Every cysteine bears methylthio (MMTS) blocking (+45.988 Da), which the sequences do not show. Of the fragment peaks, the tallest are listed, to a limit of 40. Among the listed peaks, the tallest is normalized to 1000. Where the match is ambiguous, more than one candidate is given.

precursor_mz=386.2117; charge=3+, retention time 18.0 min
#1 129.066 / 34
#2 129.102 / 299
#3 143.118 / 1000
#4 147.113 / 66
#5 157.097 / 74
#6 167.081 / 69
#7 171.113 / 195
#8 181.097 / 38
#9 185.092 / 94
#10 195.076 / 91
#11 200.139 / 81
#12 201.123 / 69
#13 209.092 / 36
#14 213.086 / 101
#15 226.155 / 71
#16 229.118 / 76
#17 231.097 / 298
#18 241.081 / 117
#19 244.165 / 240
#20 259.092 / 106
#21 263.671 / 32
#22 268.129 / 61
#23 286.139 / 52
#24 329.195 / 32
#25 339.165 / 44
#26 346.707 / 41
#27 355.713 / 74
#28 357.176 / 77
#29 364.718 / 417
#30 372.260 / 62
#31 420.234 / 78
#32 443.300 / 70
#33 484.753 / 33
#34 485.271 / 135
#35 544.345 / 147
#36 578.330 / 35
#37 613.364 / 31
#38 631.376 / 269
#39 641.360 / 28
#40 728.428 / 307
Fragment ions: 147.113 is y1 | 244.165 is y2 | 372.260 is y3 | 443.300 is y4 | 544.345 is y5 | 631.376 is y6 | 728.428 is y7 | 364.718 is y7++ | 171.113 is b2 | 129.102 is y1-H2O | 226.155 is y2-H2O | 263.671 is y5-H2O++ | 613.364 is y6-H2O | 355.713 is y7-H2O++ | 420.234 is y8-H2O++ | 484.753 is y9-H2O++ | 143.118 is a2 | 157.097 is internal PS-CO | 167.081 is internal PS-H2O | 185.092 is internal PS | 200.139 is internal AK | 201.123 is internal VE-CO | 229.118 is internal VE | 231.097 is internal EE-CO | 241.081 is internal EE-H2O | 259.092 is internal EE | 268.129 is internal PST-H2O | 286.139 is internal PST | 357.176 is internal PSTA | 485.271 is internal PSTAK
Matches:
* AVEEPSTAKPK, near certain, 99%
Modifications: none; Chemical formula: C50H85N13O18; Precursor error: -0.2 ppm; Bond coverage: 8 of 10; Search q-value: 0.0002; Peptide ends: one end was not made by the enzyme

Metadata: Biological source: Marchantia polymorpha. Proteins were digested with trypsin. Fragmentation by HCD; spectra measured on Orbitrap Exploris 480.